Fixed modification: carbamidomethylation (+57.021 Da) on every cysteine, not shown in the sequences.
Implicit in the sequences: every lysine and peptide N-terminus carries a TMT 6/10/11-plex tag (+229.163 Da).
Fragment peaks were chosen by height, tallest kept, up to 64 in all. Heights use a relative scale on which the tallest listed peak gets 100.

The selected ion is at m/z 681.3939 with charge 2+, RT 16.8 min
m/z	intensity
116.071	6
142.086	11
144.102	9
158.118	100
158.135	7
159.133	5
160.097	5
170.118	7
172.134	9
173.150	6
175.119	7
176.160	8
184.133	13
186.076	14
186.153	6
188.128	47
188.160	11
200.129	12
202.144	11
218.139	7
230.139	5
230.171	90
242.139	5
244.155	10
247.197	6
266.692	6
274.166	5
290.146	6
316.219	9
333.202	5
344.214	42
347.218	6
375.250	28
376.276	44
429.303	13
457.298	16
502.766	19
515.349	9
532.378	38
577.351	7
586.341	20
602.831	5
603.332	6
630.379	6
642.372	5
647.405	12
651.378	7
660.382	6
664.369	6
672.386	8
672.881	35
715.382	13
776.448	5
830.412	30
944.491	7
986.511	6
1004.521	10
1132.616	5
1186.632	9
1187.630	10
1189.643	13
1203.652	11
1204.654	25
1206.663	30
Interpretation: NIEEDRK 99%
Mods: only the fixed ones | Calculated monoisotopic mass: 1360.7716 Da | Backbone bonds with an ion: 6 of 6 | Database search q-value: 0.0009 | Protein: Cullin-1 (Cul1, Q9WTX6) | Location: 702-708 | Species: Mus musculus
Explained peaks: 230.171: cleaved tag; 316.219: a1; 344.214: b1; 376.276: y1; 429.303: a2; 457.298: b2; 515.349: y2-17; 532.378: y2; 586.341: b3; 630.379: y3-17; 647.405: y3; 672.386: parent-18^2; 672.881: parent-17^2; 715.382: b4; 776.448: y4; 830.412: b5; 986.511: b6

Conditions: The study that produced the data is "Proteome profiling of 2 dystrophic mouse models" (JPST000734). The sample was obtained from Mus musculus. Sample details: strain: C57BL/6 background; material: tibialis anterior muscle; health: mixed: healthy and Duchenne muscular dystrophy models; time: 80 weeks of age; multiplexed genotypes: wild type, mdx, mdx52 (3 mice each); fraction: IEF fraction 62. Protease used: trypsin. The spectra come from Q Exactive, and fragmentation was by HCD.